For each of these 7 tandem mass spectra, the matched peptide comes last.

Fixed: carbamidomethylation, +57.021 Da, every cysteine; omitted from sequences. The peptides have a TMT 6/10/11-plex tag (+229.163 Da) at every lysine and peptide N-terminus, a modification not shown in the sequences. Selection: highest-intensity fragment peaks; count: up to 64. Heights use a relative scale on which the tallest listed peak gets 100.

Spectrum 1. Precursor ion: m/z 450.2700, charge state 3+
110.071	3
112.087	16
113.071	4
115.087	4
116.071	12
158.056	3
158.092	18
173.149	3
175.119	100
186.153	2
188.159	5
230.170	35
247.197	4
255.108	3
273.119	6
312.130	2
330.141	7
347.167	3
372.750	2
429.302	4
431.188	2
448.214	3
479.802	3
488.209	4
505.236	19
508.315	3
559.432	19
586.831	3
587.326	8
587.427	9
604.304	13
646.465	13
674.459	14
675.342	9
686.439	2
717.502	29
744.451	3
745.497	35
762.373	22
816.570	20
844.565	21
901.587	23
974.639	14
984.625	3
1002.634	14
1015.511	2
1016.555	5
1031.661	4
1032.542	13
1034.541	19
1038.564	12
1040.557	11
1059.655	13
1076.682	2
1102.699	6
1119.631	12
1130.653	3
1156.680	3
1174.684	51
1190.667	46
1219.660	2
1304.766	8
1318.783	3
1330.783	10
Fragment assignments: y1 +R 175.119; y3 +GD 347.167; y4 +T 448.214; y5 +G 505.236; y6 +V 604.304; y7 +A 675.342; y8 +S 762.373; b1 +K 587.427; b2 +S 674.459; b3 +A 745.497; b4 +V 844.565; b5 +G 901.587; b6 +T 1002.634; b7 +G 1059.655; b8 +D 1174.684; y1-17 158.092; y2-17 273.119; y3-17 330.141; y4-17 431.188; y5-17 488.209; b6-18 984.625; b8-18 1156.680; a1 559.432; a2 646.465; a3 717.502; a4 816.570; a6 974.639; a7 1031.661; imm R-17 112.087; cleaved tag 230.170
Best match: KSAVGTGDR
Est. probability: 0.99
Modified residues: only the fixed ones | Calculated monoisotopic mass: 1347.7876 Da | Source protein: Peptide chain release factor 1 (prfA, P66018) | Measured neutral mass: 1347.788 Da | Residues whose order the peaks leave open: none

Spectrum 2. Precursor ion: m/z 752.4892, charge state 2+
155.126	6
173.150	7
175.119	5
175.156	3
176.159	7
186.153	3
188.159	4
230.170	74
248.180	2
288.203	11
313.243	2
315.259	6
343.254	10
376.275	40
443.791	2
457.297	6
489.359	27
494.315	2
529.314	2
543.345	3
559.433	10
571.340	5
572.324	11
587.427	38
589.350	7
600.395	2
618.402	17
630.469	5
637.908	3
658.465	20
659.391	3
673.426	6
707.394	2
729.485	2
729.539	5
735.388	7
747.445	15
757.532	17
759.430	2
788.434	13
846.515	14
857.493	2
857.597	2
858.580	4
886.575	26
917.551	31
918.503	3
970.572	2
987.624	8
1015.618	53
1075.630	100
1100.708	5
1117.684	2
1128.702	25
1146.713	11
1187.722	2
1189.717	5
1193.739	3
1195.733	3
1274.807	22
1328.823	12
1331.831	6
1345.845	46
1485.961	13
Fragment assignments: y1 +K 376.275; y2 +I 489.359; y3 +E 618.402; y4 +E 747.445; y5 +V 846.515; y6 +A 917.551; b1 +K 587.427; b2 +A 658.465; b3 +V 757.532; b4 +E 886.575; b4^2 443.791; b5 +E 1015.618; b6 +I 1128.702; y3-18 600.395; a1 559.433; a2 630.469; a3 729.539; a4 858.580; a5 987.624; a6 1100.708; cleaved tag 230.170
Best match: KAVEEIK
Est. probability: 0.99
Modified residues: only the fixed ones | Calculated monoisotopic mass: 1502.9641 Da | Source protein: Large ribosomal subunit protein uL1 (rplA, P66091) | Measured neutral mass: 1502.964 Da | Residues whose order the peaks leave open: none

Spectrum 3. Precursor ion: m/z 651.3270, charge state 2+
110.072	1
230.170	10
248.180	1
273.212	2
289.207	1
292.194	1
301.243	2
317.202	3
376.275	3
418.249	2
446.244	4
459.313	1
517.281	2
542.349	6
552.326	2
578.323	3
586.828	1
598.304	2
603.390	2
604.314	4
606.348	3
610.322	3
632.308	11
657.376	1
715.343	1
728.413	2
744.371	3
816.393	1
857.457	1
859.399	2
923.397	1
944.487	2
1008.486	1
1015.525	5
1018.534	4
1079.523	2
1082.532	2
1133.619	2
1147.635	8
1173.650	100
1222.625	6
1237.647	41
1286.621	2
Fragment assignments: y1 +K 376.275; b1 +S 317.202; b2 +E 446.244; b3 +A 517.281; b4 +D 632.308; y2-64 459.313; y3-64 606.348; b5-64 715.343; a1 289.207; a2 418.249; a4 604.314; cleaved tag 230.170
Best match: SEADM[+15.9949]M[+15.9949]K
Est. probability: 0.90
Modified residues: oxidation on M5 and oxidation on M6 | Calculated monoisotopic mass: 1300.6409 Da | Source protein: DNA-directed RNA polymerase subunit alpha (rpoA, P66705) | Measured neutral mass: 1300.639 Da | Residues whose order the peaks leave open: none

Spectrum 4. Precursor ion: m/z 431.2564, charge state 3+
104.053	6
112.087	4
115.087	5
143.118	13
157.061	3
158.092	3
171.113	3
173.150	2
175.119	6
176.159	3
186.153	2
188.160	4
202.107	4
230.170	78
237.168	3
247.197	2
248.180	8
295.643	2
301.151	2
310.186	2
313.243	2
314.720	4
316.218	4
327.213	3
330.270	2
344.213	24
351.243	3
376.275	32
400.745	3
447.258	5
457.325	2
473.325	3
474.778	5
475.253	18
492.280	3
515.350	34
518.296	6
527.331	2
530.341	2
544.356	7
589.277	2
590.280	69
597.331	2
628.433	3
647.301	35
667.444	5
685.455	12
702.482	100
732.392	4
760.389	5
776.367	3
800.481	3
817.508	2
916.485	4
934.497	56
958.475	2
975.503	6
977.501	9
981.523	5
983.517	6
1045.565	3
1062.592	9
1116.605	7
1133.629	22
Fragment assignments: y1 +K 376.275; y4 +GLR 702.482; y5 +D 817.508; y6^2 +M 474.778; b1 +N 344.213; b2 +M 475.253; b3 +D 590.280; b4 +G 647.301; b5 +L 760.389; b6 +R 916.485; y2-17 515.350; y3-17 628.433; y3-17^2 314.720; y4-17 685.455; y5-17 800.481; y5-17^2 400.745; a1 316.218; a2 447.258; a5 732.392; internal GL-28 143.118; internal GL 171.113; internal GLR 327.213; imm M 104.053; imm R-17 112.087; cleaved tag 230.170
Best match: NMDGLRK
Est. probability: 0.99
Modified residues: only the fixed ones | Calculated monoisotopic mass: 1290.7484 Da | Measured neutral mass: 1290.747 Da | Residues whose order the peaks leave open: none

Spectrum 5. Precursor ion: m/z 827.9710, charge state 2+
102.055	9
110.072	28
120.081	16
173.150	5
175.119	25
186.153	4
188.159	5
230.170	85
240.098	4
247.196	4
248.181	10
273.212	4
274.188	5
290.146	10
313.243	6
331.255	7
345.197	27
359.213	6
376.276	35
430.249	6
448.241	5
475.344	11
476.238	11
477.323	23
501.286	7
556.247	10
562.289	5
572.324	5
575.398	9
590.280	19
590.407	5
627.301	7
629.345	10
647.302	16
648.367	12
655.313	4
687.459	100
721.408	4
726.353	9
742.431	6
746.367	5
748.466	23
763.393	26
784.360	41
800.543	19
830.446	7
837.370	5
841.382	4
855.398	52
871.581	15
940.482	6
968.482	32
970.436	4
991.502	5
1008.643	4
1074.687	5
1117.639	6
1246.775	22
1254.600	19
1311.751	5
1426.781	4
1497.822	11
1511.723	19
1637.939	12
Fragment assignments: y1 +K 376.276; y2 +T 477.323; y3 +L 590.407; y4 +P 687.459; y5 +L 800.543; y6 +A 871.581; y7 +H 1008.643; b1 +D 345.197; b2 +M 476.238; b3 +N 590.280; b4 +G 647.302; b5 +H 784.360; b6 +A 855.398; b7 +L 968.482; a2 448.241; a3 562.289; a7 940.482; imm H 110.072; cleaved tag 230.170
Best match: DMNGHALPLTK
Est. probability: 0.99
Modified residues: only the fixed ones | Calculated monoisotopic mass: 1653.9278 Da | Measured neutral mass: 1653.927 Da | Residues whose order the peaks leave open: none

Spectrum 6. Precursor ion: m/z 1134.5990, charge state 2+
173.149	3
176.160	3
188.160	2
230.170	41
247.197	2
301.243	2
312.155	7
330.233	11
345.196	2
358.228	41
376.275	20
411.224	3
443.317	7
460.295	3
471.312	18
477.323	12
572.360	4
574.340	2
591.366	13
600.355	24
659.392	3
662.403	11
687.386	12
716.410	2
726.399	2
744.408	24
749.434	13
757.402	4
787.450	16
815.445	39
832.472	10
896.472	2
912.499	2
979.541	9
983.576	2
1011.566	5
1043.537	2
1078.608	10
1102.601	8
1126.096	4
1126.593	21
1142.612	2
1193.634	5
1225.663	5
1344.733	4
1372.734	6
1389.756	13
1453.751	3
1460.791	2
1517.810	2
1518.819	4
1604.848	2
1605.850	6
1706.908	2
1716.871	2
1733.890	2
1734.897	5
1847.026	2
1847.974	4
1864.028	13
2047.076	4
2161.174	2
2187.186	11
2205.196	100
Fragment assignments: y1 +K 376.275; y2 +T 477.323; y3 +N 591.366; y4 +A 662.403; y5 +S 749.434; y6 +M[+15.9949] 896.472; y7 +F 1043.537; y8 +V 1142.612; y11 +PVD 1453.751; b1 +Q 358.228; b2 +I 471.312; b3 +E 600.355; b4 +S 687.386; b5 +G 744.408; b6 +A 815.445; b7 +P 912.499; b8 +V 1011.566; b9 +D 1126.593; b10 +V 1225.663; b11 +F 1372.734; y2-17 460.295; y3-17 574.340; y6-64 832.472; y7-64 979.541; y8-64 1078.608; y9-64 1193.634; y11-64 1389.756; y12-64 1460.791; y13-64 1517.810; y14-64 1604.848; y15-64 1733.890; b5-18 726.399; a1 330.233; a2 443.317; a3 572.360; a4 659.392; a5 716.410; a6 787.450; a8 983.576; a11 1344.733; parent-64^2 1102.601; parent-17^2 1126.096; internal PVD 312.155; internal PVDV 411.224; cleaved tag 230.170
Best match: QIESGAPVDVFM[+15.9949]SANTK
Est. probability: 0.99
Modified residues: oxidation on M12 | Calculated monoisotopic mass: 2267.1873 Da | Measured neutral mass: 2267.183 Da | Residues whose order the peaks leave open: none

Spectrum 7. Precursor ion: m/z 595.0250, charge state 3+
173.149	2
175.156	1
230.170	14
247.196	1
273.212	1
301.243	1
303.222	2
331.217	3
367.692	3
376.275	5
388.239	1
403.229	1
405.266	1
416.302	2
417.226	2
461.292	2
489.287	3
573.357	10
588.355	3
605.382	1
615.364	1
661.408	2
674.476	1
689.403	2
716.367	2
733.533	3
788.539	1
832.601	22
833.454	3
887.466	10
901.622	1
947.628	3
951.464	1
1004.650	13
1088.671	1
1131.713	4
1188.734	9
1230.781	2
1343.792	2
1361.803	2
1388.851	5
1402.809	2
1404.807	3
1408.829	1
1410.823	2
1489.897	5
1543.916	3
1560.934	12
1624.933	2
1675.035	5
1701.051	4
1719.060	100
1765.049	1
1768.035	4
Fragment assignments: y1 +K 376.275; y2 +K 733.533; y3 +V 832.601; y4 +D 947.628; b1 +T 331.217; b2 +G 388.239; b3 +T 489.287; b4 +V 588.355; b5 +T 689.403; b7 +M[+15.9949]D 951.464; y6-64 1131.713; y7-64 1230.781; y9-64 1388.851; b7-64 887.466; b9-64 1343.792; a1 303.222; a3 461.292; a5 661.408; cleaved tag 230.170
Best match: TGTVTM[+15.9949]DVKK
Est. probability: 0.99
Modified residues: oxidation on M6 | Calculated monoisotopic mass: 1782.0530 Da | Source protein: Large ribosomal subunit protein uL1 (rplA, P66091) | Measured neutral mass: 1782.053 Da | Residues whose order the peaks leave open: none

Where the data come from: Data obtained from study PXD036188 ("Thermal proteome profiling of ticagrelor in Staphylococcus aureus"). Species sampled: Staphylococcus aureus. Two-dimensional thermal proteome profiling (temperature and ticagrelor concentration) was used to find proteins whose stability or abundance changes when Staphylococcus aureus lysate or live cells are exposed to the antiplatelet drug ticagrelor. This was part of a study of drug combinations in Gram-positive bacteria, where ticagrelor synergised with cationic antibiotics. Digestion of the proteins employed trypsin. Acquisition was done on Q Exactive.